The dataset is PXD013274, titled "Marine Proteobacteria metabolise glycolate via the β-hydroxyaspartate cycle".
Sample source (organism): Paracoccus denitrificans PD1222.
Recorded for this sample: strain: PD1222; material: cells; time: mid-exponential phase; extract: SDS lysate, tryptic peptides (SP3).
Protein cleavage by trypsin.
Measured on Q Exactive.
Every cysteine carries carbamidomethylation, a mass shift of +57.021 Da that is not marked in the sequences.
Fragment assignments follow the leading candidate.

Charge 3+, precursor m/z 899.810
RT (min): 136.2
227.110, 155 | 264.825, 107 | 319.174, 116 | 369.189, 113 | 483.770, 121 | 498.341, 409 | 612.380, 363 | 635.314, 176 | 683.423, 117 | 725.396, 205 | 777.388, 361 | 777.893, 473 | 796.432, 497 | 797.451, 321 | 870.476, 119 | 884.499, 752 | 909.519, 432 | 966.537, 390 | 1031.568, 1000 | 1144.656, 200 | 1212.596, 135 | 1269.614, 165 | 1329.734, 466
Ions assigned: 498.341 (y4); 612.380 (y5 +N); 683.423 (y6 +A); 797.451 (y7 +N); 884.499 (y8 +S); 1031.568 (y9 +F); 1144.656 (y10 +L); 1329.734 (y12 +NA); 369.189 (b3 +RPD); 725.396 (b7); 796.432 (b8 +A); 909.519 (b9 +L); 966.537 (b10 +G); 483.770 (b10 2+); 1212.596 (b12 +MD); 1269.614 (b13 +G); 635.314 (b13 2+); 777.388 (b16 2+ +VNA); 777.893 (b16 2+ isotope)
Hits:
  RPDATALALGMDGVNALFSNANPLLR: near certain
Molecular formula: C117H193N35O36S | Matched intensity: 93% | Backbone bonds with an ion: 15 of 25 | Observed mass: 2696.408 Da | Order not shown by the fragments: R1-D3, A4-L7, M11-D12, N15-A16, P23-R26